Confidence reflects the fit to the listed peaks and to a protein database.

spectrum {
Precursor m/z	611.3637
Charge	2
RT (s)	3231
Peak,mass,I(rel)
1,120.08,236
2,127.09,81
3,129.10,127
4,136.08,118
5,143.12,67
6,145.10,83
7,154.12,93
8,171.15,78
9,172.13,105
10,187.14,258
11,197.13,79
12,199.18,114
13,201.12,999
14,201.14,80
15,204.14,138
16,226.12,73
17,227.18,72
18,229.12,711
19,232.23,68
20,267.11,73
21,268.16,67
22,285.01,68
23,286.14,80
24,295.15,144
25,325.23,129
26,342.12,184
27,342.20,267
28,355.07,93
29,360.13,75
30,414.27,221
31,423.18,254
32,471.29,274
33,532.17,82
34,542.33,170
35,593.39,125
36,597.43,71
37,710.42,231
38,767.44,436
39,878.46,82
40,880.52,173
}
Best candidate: DILLGPAAGPLGK (99%)
Mods: none | Error: -0.0 ppm | Intensity explained: 59% | Backbone bonds with an ion: 8 of 12 | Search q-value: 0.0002 | Precursor neutral mass: 1220.713 Da | Order not shown by the fragments: D1-I2, P6-A7, P10-L11, G12-K13
Fragment matches: y1-H2O 129.10 | internal IL-CO 199.18 | a2 201.12 | y2 204.14 | internal GPA 226.12 | internal IL 227.18 | b2 229.12 | internal LGP 268.16 | b3 342.20 | y4 414.27 | y5 471.29 | y6 542.33 | y8 710.42 | y9 767.44 | y10 880.52

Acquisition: The enzyme used for digestion was trypsin. Acquisition was done on Q Exactive HF.